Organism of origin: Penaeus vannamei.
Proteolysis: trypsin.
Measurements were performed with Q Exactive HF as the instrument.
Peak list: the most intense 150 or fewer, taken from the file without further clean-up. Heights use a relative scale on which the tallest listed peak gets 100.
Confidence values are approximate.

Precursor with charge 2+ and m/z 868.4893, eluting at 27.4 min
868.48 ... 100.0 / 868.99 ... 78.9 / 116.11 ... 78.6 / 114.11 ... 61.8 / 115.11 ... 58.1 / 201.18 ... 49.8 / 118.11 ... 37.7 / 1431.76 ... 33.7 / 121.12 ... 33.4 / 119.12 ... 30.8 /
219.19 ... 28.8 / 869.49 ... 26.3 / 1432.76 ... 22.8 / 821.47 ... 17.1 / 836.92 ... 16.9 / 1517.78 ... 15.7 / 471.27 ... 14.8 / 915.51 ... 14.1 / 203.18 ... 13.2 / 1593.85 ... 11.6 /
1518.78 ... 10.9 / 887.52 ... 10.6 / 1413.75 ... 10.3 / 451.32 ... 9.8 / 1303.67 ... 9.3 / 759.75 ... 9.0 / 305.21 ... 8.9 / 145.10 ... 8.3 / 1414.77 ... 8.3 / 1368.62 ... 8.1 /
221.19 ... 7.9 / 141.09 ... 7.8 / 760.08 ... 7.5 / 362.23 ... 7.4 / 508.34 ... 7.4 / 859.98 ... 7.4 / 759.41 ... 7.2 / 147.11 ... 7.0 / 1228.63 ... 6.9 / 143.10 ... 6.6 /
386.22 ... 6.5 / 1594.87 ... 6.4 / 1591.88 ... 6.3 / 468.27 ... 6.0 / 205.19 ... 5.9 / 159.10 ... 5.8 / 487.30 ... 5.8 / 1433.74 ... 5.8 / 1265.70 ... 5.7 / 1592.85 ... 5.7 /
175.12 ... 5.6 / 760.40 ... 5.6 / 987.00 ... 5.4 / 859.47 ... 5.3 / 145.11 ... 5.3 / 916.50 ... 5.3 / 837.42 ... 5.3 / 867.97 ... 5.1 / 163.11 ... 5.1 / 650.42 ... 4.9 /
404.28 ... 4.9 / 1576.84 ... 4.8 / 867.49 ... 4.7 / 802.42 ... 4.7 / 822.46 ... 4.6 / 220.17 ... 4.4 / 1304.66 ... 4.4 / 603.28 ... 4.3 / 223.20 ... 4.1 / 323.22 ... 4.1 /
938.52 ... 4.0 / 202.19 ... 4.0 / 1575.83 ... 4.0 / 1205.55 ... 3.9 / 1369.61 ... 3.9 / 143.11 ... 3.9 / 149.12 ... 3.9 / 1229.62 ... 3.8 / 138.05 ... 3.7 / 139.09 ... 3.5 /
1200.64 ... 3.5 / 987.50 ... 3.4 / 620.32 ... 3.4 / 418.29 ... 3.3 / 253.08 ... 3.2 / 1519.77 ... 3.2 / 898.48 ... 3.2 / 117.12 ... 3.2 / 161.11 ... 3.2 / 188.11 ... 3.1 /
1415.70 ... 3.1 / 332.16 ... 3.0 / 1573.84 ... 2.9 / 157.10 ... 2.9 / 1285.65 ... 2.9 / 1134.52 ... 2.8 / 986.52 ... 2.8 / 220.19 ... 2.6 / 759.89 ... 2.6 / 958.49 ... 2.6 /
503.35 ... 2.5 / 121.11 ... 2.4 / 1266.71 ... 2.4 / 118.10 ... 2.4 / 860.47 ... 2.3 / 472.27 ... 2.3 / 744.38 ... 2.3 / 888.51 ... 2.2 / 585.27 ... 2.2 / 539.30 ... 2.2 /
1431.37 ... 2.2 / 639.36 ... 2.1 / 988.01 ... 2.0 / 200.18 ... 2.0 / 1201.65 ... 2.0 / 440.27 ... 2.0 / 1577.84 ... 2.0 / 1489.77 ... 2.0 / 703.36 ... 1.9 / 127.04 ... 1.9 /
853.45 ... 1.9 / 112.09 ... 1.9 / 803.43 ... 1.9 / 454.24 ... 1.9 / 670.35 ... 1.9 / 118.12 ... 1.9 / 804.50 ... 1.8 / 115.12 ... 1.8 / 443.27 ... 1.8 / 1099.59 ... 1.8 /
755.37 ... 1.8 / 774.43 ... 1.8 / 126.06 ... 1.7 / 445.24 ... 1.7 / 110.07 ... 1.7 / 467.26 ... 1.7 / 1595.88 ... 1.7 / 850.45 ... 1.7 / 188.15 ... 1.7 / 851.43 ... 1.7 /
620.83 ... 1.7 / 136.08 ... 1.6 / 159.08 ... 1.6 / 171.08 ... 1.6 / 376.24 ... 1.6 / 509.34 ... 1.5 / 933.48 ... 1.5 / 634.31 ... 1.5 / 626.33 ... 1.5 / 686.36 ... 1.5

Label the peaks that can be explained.
451.32 → y1 +K[iTRAQ8plex]
508.34 → y2 +G
821.47 → y5 +PSE
1265.70 → y9
471.27 → b4
639.36 → b6 +PA
802.42 → b7 +Y
915.51 → b8 +L
1099.59 → b10 +PS
1228.63 → b11 +E
1285.65 → b12 +G
759.41 → y11-H2O++
803.43 → y12-NH3++
454.24 → b4-NH3
898.48 → b8-NH3
443.27 → a4
774.43 → a7
1200.64 → a11
859.47 → parent-H2O++
859.98 → parent-NH3++
868.48 → parent++
112.09 → imm(R-NH3)
136.08 → imm(Y)
114.11 → reporter
115.11 → reporter
115.12 → reporter
116.11 → reporter
117.12 → reporter
118.10 → reporter
118.11 → reporter
118.12 → reporter
119.12 → reporter
121.11 → reporter
121.12 → reporter
472.27 → b4 M+1
1201.65 → a11 M+1
1266.71 → y9 M+1

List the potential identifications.
LSNRPAYLPSEGK[iTRAQ8plex] (very high, 99%)

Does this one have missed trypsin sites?
The peptide contains none.

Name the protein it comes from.
Putative alpha-actinin, sarcomeric isoform X2 (C7M84_004825, A0A423TJG5), residues 226 to 238.

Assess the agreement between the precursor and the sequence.
A theoretical m/z of 868.4858 puts the error at +4.0 ppm.